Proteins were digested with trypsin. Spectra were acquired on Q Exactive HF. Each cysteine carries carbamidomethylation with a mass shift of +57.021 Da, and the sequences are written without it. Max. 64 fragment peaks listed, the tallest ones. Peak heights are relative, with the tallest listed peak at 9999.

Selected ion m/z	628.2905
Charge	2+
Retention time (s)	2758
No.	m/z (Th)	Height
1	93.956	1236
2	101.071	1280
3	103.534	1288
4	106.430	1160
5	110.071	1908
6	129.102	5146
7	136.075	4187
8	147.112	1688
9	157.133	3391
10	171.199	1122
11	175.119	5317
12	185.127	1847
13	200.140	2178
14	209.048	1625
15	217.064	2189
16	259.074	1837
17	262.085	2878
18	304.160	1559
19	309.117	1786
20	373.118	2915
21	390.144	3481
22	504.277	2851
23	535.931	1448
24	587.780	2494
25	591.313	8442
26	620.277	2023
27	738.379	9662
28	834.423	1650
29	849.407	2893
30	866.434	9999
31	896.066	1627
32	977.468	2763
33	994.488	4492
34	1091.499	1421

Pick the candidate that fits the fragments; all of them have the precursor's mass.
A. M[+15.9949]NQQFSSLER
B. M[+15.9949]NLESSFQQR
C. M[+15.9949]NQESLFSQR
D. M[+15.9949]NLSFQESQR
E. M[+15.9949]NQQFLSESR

Choose A, M[+15.9949]NQQFSSLER.

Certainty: near certain, 99%
Labelled peaks:
ion	m/z
y1 +R	175.119
y2 +E	304.160
y4 +SL	504.277
y5 +S	591.313
y6 +F	738.379
y7 +Q	866.434
y8 +Q	994.488
b2 +M[+15.9949]N	262.085
b3 +Q	390.144
y7-NH3	849.407
y8-NH3	977.468
b3-NH3	373.118
immonium Q	101.071